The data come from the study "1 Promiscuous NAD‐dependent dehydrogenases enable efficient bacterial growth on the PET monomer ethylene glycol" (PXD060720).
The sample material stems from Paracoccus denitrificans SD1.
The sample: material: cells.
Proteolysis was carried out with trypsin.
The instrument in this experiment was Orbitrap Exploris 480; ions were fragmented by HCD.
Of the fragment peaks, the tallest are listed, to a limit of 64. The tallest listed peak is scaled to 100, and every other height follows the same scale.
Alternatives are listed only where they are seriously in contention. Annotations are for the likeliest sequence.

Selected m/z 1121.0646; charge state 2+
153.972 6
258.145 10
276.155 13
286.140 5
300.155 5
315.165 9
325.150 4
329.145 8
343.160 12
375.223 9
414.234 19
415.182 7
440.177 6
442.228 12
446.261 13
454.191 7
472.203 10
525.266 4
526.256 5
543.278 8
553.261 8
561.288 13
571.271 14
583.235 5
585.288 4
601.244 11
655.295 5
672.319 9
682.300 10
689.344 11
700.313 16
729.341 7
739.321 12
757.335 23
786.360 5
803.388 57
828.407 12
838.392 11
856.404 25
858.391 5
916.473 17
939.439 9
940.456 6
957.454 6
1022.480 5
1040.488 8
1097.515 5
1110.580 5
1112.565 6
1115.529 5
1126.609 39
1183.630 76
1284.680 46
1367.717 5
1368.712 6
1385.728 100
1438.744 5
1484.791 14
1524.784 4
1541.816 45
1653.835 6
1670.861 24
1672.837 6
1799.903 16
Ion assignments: 258.145 is y2-H2O+; 276.155 is y2+; 286.140 is internal-DGL; 300.155 is internal-GLE; 329.145 is b4+; 343.160 is internal-GDGL; 375.223 is y3+; 414.234 is a5+; 415.182 is internal-DGLE; 442.228 is b5+; 446.261 is y4+; 543.278 is y5-H2O+; 553.261 is b6-H2O+; 561.288 is y5+; 571.271 is b6+; 672.319 is y6-NH3+; 682.300 is b7-H2O+; 689.344 is y6+; 700.313 is b7+; 729.341 is a8+; 739.321 is b8-H2O+; 757.335 is b8+; 786.360 is y7-NH3+; 803.388 is y7+; 828.407 is a9+; 838.392 is b9-H2O+; 856.404 is b9+; 916.473 is y8+; 939.439 is b10-H2O+; 957.454 is b10+; 1040.488 is b11-H2O+; 1097.515 is b12-H2O+; 1115.529 is b12+; 1126.609 is y10+; 1183.630 is y11+; 1284.680 is y12+; 1367.717 is y13-H2O+; 1368.712 is y13-H2O+ isotope; 1385.728 is y13+; 1438.744 is b15+; 1484.791 is y14+; 1524.784 is y15-NH3+; 1541.816 is y15+; 1653.835 is y16-NH3+; 1670.861 is y16+; 1799.903 is y17+
Call: VGDGLEEGVTTGPLINQDAVEK
Chance of being right: 99%
Elemental formula: C95H157N25O37
Calculated mass: 2240.1172 Da
Error: -1.1 ppm
Intensity explained: 88%
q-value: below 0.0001
Measured neutral mass: 2240.115 Da